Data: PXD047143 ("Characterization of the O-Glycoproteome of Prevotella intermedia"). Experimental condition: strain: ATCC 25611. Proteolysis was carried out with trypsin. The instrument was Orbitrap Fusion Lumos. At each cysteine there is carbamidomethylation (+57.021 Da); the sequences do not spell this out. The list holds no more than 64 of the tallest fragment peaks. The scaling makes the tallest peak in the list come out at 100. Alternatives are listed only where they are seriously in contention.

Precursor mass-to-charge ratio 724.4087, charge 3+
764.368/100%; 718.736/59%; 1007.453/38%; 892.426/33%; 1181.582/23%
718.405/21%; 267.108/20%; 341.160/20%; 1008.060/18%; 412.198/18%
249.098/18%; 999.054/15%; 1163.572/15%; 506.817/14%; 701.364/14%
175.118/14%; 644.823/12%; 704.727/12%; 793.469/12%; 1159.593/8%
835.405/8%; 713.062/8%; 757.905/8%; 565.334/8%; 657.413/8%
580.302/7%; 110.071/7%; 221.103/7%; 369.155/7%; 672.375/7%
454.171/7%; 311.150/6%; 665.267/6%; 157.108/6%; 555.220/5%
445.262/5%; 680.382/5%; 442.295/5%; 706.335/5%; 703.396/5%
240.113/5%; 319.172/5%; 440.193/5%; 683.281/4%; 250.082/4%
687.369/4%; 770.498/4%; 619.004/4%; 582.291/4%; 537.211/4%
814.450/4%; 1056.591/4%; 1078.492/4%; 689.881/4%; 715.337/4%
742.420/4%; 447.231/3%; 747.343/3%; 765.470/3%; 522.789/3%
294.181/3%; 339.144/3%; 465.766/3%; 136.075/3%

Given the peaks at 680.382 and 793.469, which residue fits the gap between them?
The residue mass of leucine or isoleucine (L/I) is 113.084, which matches the gap of 113.087.

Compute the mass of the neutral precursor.
M = (m/z − 1.00728) × 3 = 2170.204 Da.

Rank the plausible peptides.
1. RPAGNIAIHNDELILVGGRR, 99%

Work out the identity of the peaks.
m/z 718.736: precursor-NH3 3+
m/z 718.405: precursor-H2O 3+
m/z 1008.060: y19 2+
m/z 999.054: b19 2+
m/z 506.817: y9 2+
m/z 701.364: b13 2+
m/z 175.118: y1
m/z 644.823: b12 2+
m/z 793.469: b8
m/z 1159.593: b11
m/z 757.905: b14 2+
m/z 657.413: y6
m/z 580.302: b11 2+
m/z 110.071: imm H
m/z 672.375: y19 3+
m/z 157.108: y1-H2O
m/z 445.262: y4
m/z 680.382: b7
m/z 442.295: y8 2+
m/z 770.498: y7
m/z 814.450: b15 2+
m/z 689.881: y12 2+
m/z 765.470: a8
m/z 522.789: b10 2+
m/z 465.766: b9 2+